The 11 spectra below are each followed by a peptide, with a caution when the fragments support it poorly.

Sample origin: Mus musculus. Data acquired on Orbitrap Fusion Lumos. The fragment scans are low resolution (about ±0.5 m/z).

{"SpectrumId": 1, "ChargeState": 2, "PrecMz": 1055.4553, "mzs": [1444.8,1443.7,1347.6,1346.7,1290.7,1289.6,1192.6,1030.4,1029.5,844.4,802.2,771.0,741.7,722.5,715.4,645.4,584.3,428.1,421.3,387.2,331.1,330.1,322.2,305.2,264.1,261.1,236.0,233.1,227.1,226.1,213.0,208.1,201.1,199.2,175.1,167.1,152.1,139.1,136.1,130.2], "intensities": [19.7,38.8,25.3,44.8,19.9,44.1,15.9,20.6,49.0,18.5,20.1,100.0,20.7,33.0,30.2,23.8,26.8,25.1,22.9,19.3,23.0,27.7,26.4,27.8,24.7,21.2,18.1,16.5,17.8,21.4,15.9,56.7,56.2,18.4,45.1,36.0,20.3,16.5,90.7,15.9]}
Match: DLSSS(+79.97)PPGPYGQEMYVFR - 45% / DLSS(+79.97)SPPGPYGQEMYVFR - 30% / DLS(+79.97)SSPPGPYGQEMYVFR - 25%
Precursor neutral mass: 2108.896 Da
Annotated peaks, assuming the first: 175.1 y_1; 322.2 y_2; 421.3 y_3; 584.3 y_4; 715.4 y_5; 844.4 y_6; 1029.5 y_8; 1192.6 y_9; 1289.6 y_10; 645.4 y_10++; 1346.7 y_11; 1443.7 y_12; 722.5 y_12++; 771.0 y_13++; 305.2 y_2-NH3; 201.1 a_2; 136.1 immonium Y; 1030.4 y_8 M+1; 1290.7 y_10 M+1; 1347.6 y_11 M+1; 1444.8 y_12 M+1

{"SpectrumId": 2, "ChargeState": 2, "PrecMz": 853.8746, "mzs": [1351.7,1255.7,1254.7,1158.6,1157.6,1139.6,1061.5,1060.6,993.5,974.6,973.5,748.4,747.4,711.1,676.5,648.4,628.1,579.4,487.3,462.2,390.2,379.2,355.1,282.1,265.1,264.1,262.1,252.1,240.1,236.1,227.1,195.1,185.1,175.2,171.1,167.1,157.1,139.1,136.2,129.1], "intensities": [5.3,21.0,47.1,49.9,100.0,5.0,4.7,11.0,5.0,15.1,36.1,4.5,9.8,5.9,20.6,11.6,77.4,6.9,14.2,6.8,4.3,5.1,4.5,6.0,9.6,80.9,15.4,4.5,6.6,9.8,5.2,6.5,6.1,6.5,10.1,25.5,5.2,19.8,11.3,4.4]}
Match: STS(+79.97)PPPSPEVWAESR - 50% / S(+79.97)TSPPPSPEVWAESR - 25% / ST(+79.97)SPPPSPEVWAESR - 20%
Precursor neutral mass: 1705.735 Da
Annotated peaks, assuming the first: 175.2 y_1; 262.1 y_2; 462.2 y_4; 648.4 y_5; 747.4 y_6; 973.5 y_8; 487.3 y_8++; 1060.6 y_9; 1157.6 y_10; 579.4 y_10++; 1254.7 y_11; 628.1 y_11++; 1351.7 y_12; 676.5 y_12++; 157.1 y_1-H2O; 1139.6 y_10-H2O; 711.1 y_13-H3PO4++; 171.1 b_2-H2O; 355.1 b_4-H3PO4; 748.4 y_6 M+1; 974.6 y_8 M+1; 1061.5 y_9 M+1; 1158.6 y_10 M+1; 1255.7 y_11 M+1

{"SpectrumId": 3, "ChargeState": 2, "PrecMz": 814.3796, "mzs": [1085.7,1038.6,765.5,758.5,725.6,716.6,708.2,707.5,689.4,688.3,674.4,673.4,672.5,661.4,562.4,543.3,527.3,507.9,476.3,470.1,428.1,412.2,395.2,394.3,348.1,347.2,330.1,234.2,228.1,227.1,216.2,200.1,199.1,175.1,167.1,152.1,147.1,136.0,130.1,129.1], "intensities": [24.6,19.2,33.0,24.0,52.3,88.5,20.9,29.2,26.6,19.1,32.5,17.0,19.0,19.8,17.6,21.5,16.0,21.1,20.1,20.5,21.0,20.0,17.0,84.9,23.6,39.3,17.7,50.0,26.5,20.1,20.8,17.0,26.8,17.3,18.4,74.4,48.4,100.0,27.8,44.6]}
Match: RAPS(+79.97)PVVS(+79.97)PTELSK - 70% / RAPSPVVS(+79.97)PT(+79.97)ELSK - 25%
Precursor neutral mass: 1626.745 Da
Annotated peaks, assuming the first: 147.1 y_1; 234.2 y_2; 347.2 y_3; 476.3 y_4; 674.4 y_6; 228.1 b_2; 688.3 b_6; 216.2 y_2-H2O; 330.1 y_3-NH3; 412.2 y_7-H2O++; 1038.6 y_10-H3PO4; 689.4 b_7-H3PO4; 129.1 a_1 or y_1-H2O; 394.3 b_4-H3PO4 or b_7++; 765.5 parent-H3PO4++

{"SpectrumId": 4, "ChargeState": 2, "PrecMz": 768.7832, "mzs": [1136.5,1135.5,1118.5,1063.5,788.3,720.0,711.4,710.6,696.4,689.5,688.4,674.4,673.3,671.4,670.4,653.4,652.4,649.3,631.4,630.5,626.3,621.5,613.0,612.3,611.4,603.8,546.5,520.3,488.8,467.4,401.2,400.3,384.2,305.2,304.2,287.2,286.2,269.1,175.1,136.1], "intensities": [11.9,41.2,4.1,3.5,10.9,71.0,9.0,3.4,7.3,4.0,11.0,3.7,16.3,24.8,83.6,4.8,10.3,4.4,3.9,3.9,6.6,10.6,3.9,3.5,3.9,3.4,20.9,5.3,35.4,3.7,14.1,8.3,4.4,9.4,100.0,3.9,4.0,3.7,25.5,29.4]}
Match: none found
Precursor neutral mass: 1535.552 Da

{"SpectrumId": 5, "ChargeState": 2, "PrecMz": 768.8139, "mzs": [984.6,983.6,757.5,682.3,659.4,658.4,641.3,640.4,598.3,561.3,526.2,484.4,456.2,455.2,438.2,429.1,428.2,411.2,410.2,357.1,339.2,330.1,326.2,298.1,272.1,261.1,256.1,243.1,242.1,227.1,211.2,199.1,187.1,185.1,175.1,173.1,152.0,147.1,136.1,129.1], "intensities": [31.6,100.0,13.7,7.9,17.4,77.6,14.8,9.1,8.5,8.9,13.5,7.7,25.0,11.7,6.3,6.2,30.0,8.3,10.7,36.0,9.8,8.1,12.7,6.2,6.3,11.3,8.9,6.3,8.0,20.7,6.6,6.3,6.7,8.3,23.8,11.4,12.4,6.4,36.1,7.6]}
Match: GDS(+79.97)DVPEVPPSSDR - 99%
Mass error: -0.6 ppm
Precursor neutral mass: 1535.613 Da
Annotated peaks: 175.1 y_1; 561.3 y_5; 658.4 y_6; 757.5 y_7; 983.6 y_9; 173.1 b_2; 455.2 b_4; 272.1 y_2-H2O; 640.4 y_6-H2O; 641.3 y_6-NH3; 242.1 b_3-H3PO4; 357.1 b_4-H3PO4; 456.2 b_5-H3PO4; 682.3 b_7-H3PO4; 526.2 a_5; 659.4 y_6 M+1; 984.6 y_9 M+1

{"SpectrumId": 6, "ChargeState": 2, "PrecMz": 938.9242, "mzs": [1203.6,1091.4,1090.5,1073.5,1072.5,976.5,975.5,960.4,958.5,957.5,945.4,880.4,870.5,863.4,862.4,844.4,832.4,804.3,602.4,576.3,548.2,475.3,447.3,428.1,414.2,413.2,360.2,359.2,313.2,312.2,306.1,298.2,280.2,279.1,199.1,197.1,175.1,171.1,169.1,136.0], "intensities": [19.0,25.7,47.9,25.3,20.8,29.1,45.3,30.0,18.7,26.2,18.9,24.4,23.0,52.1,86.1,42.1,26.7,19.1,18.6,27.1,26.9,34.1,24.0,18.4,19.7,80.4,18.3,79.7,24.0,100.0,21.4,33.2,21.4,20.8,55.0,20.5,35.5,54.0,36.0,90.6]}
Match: TPVDYIDLPYSSS(+79.97)PSR - 90% / TPVDYIDLPYSS(+79.97)SPSR - 5%
Mass error: +2.5 ppm
Precursor neutral mass: 1875.834 Da
Annotated peaks, assuming the first: 175.1 y_1; 359.2 y_3; 960.4 y_8; 1073.5 y_9; 199.1 b_2; 298.2 b_3; 413.2 b_4; 576.3 b_5; 804.3 b_7; 428.1 y_4-H3PO4; 602.4 y_6-H3PO4; 862.4 y_8-H3PO4; 975.5 y_9-H3PO4; 1090.5 y_10-H3PO4; 1203.6 y_11-H3PO4; 280.2 b_3-H2O; 171.1 a_2; 548.2 a_5; 136.0 immonium Y; 360.2 y_3 M+1; 414.2 b_4 M+1; 976.5 y_9-H3PO4 M+1; 1091.4 y_10-H3PO4 M+1

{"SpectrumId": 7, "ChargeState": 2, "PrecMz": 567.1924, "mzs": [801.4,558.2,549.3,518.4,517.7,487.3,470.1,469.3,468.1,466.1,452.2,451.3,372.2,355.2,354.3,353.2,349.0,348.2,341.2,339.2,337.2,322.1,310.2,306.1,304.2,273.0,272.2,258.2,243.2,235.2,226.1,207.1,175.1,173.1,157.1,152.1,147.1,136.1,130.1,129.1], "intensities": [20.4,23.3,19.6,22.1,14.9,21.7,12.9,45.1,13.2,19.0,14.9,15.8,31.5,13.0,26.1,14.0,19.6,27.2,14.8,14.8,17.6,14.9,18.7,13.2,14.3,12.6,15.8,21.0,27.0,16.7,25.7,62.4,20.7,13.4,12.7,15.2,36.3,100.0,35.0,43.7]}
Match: unknown
Precursor neutral mass: 1132.370 Da

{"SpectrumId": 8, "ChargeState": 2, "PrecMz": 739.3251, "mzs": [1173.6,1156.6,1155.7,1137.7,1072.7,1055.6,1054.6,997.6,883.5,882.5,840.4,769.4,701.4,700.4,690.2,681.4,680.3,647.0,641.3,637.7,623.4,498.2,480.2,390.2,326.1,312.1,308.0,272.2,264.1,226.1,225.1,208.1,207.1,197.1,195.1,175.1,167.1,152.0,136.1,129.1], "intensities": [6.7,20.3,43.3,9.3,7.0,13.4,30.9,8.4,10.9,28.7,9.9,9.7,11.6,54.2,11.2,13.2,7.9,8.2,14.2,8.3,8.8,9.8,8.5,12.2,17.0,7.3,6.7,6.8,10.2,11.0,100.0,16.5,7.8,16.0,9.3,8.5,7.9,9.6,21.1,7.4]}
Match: SHTGDLS(+79.97)PNVQSR - 99%
Mass error: -0.1 ppm
Precursor neutral mass: 1476.636 Da
Annotated peaks: 175.1 y_1; 390.2 y_3; 700.4 y_6; 225.1 b_2; 326.1 b_3; 498.2 b_5; 769.4 y_7-H3PO4; 882.5 y_8-H3PO4; 997.6 y_9-H3PO4; 1054.6 y_10-H3PO4; 1155.7 y_11-H3PO4; 647.0 y_12-H3PO4++; 207.1 b_2-H2O; 208.1 b_2-NH3; 308.0 b_3-H2O; 480.2 b_5-H2O; 680.3 b_7-H3PO4; 197.1 a_2; 701.4 y_6 M+1; 883.5 y_8-H3PO4 M+1; 1055.6 y_10-H3PO4 M+1; 1156.6 y_11-H3PO4 M+1

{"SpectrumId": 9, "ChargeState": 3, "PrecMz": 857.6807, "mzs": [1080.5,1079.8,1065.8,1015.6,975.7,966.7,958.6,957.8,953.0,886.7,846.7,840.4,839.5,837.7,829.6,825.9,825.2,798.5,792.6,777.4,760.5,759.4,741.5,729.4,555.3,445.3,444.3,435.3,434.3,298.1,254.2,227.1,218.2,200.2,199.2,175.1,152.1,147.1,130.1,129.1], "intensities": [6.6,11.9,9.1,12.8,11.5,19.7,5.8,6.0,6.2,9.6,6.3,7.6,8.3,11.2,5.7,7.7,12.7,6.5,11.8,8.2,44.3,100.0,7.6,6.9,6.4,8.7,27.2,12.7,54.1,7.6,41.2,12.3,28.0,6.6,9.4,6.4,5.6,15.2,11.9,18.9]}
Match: unassigned
Precursor neutral mass: 2570.020 Da

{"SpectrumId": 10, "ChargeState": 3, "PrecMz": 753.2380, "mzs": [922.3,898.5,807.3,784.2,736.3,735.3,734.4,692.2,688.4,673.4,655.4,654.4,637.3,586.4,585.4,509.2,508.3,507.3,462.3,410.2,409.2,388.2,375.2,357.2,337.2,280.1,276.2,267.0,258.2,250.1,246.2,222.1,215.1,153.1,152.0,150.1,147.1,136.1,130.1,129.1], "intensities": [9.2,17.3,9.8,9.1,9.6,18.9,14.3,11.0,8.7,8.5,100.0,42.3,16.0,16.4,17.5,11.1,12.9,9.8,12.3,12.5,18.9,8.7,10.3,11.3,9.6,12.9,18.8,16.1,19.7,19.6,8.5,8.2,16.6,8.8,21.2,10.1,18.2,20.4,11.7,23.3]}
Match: unknown
Precursor neutral mass: 2256.692 Da

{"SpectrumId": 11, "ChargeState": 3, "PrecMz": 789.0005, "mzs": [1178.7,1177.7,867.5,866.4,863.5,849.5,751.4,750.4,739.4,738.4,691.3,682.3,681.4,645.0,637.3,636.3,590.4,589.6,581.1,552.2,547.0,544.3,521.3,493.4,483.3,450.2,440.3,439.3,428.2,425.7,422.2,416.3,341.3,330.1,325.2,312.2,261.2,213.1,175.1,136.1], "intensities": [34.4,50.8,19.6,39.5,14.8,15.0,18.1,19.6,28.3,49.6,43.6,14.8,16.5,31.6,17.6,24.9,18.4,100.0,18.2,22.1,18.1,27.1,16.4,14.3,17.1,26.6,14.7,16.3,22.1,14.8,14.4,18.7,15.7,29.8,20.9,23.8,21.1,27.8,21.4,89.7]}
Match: no reliable match
Precursor neutral mass: 2363.980 Da